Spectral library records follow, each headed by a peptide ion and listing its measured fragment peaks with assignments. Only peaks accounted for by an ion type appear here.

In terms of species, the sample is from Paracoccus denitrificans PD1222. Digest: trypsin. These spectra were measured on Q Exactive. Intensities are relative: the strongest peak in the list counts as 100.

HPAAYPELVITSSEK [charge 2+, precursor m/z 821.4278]
129.10 (5) = y1-H2O
130.09 (4) = y1-NH3
136.08 (18) = imm(Y)
141.10 (8) = int. PA-CO
147.11 (12) = y1
169.10 (14) = int. PA
235.12 (100) = b2
240.13 (25) = int. PAA
276.15 (4) = y2
288.15 (36) = b3-H2O
340.19 (3) = int. PEL
363.19 (10) = y3
377.20 (3) = b4
403.20 (9) = int. PAAY
439.26 (4) = int. PELV
450.22 (8) = y4
489.76 (3) = b9++
512.26 (3) = a5
522.25 (5) = b5-H2O
540.26 (4) = b5
551.27 (18) = y5
664.35 (10) = y6
752.90 (5) = y14++
766.37 (3) = b7
812.42 (62) = precursor-H2O++
861.43 (3) = b8-H2O
876.51 (4) = y8
879.44 (4) = b8
960.49 (9) = b9-H2O
978.51 (5) = b9
1073.56 (4) = b10-H2O
1102.60 (50) = y10
1265.66 (10) = y11
1336.71 (13) = y12
1407.75 (26) = y13
1504.80 (15) = y14
Confidence: confident

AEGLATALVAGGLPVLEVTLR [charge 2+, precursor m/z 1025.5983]
242.15 (18) = int. GLA
258.11 (6) = b3
300.15 (6) = int. EGL
343.20 (7) = int. GLAT
442.23 (6) = b5
488.32 (8) = y4
525.27 (10) = b6-H2O
596.31 (17) = b7-H2O
614.31 (16) = b7
709.40 (9) = b8-H2O
727.39 (10) = b8
808.45 (6) = b9-H2O
926.57 (52) = y8
1096.67 (21) = y10
1153.69 (81) = y11
1224.73 (100) = y12
1323.80 (55) = y13
1436.89 (23) = y14
1507.93 (7) = y15
Confidence: confident

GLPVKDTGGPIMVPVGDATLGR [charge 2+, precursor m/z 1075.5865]
169.13 (23) = int. PV-CO
171.11 (5) = b2
175.12 (10) = y1
197.13 (15) = int. PV
232.14 (8) = y2
268.17 (30) = b3
325.22 (38) = int. PVK
339.24 (8) = a4
367.24 (10) = b4
369.18 (3) = int. PVGD
440.25 (14) = int. PVKD
517.31 (37) = y5
541.30 (4) = int. PVKDT
598.32 (10) = int. PVKDTG
610.36 (12) = b6
689.36 (13) = y7
711.40 (11) = b7
825.45 (12) = b9
885.48 (100) = y9
892.47 (21) = y18++
981.52 (8) = y20-H2O++
984.56 (22) = y10
990.53 (62) = y20++
1067.08 (3) = precursor-NH3++
1067.58 (5) = precursor-NH3++ isotope
1115.58 (19) = y11
1265.70 (26) = b13
1325.73 (34) = y13
1382.75 (20) = y14
1439.77 (37) = y15
1540.82 (27) = y16
1655.84 (50) = y17
Confidence: confident

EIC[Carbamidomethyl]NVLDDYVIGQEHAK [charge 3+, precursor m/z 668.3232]
147.11 (8) = y1
185.17 (9) = int. VL-CO
186.12 (17) = int. NV-CO
209.10 (7) = int. HA
213.16 (6) = int. VL
214.12 (13) = int. NV
215.14 (77) = a2
218.15 (9) = y2
225.12 (13) = b2-H2O
229.12 (5) = int. LD
243.13 (11) = b2
251.10 (7) = int. DY-CO
267.11 (5) = int. EH
275.08 (42) = int. C[Carbamidomethyl]N
279.10 (6) = int. DY
327.20 (5) = int. NVL
335.17 (5) = y6++
344.15 (14) = int. LDD
355.21 (22) = y3
374.15 (30) = int. C[Carbamidomethyl]NV
378.17 (4) = int. DYV
385.15 (24) = b3-H2O
391.71 (9) = y7++
394.13 (12) = int. DDY
441.24 (3) = y8++
452.19 (7) = int. GQEH
466.24 (3) = y4-H2O
484.25 (11) = y4
487.23 (5) = int. IC[Carbamidomethyl]NV
493.19 (9) = int. DDYV
499.20 (7) = b4-H2O
500.18 (4) = b4-NH3
595.28 (3) = y5-NH3
598.27 (22) = b5-H2O
612.31 (7) = y5
616.28 (12) = b5
694.34 (8) = y12++
735.37 (4) = y13-NH3++
764.40 (3) = y7-H2O
765.39 (3) = y7-NH3
782.42 (100) = y7
881.49 (27) = y8
959.41 (6) = b8
1044.55 (9) = y9
1122.47 (3) = b9
1159.57 (10) = y10
1274.60 (20) = y11
1387.69 (14) = y12
Confidence: confident

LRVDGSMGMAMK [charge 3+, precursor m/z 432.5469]
104.05 (100) = imm(M)
112.09 (10) = imm(R-NH3)
127.09 (10) = b2-NH3++
129.10 (32) = y1-H2O
130.09 (20) = y1-NH3
147.11 (39) = y1
253.17 (12) = b2-NH3
260.11 (36) = int. GMA
270.19 (3) = b2
278.15 (28) = y2
349.19 (28) = y3
391.15 (7) = int. MGMA
480.23 (9) = y4
484.29 (13) = b4
537.25 (67) = y5
541.31 (20) = b5
600.35 (19) = a6
610.33 (38) = b6-H2O
628.34 (54) = b6
668.29 (12) = y6
816.40 (7) = b8
Confidence: confident